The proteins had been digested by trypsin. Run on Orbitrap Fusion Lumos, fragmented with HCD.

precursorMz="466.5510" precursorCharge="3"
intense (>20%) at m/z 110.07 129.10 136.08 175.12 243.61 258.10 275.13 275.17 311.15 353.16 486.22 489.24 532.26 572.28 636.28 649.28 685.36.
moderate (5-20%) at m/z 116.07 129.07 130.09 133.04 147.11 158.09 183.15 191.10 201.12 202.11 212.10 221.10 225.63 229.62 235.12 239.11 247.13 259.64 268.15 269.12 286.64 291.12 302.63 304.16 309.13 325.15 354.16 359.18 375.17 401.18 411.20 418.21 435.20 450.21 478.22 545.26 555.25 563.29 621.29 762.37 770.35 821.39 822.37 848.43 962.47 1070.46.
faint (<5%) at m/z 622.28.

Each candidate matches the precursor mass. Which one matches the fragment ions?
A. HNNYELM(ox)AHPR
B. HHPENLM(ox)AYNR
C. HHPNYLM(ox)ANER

HHPNYLM(ox)ANER, option C. In terms of matched b and y ions, the counts are 1 for A, 3 for B and 11 for C.

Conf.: very high, 99%
Ion assignments: 175.12 -> y1 | 304.16 -> y2 | 418.21 -> y3 | 489.24 -> y4 | 636.28 -> y5 | 275.13 -> b2 | 486.22 -> b4 | 243.61 -> b4^2+ | 649.28 -> b5 | 325.15 -> b5^2+ | 762.37 -> b6 | 158.09 -> y1-NH3 | 401.18 -> y3-NH3 | 572.28 -> y5-CH4SO | 685.36 -> y6-CH4SO | 848.43 -> y7-CH4SO | 962.47 -> y8-CH4SO | 622.28 -> y10-NH3^2+ | 354.16 -> b3-H2O | 247.13 -> a2 | 621.29 -> a5 | 212.10 -> internal PN | 235.12 -> internal HP | 375.17 -> internal PNY | 110.07 -> imm(H) | 136.08 -> imm(Y)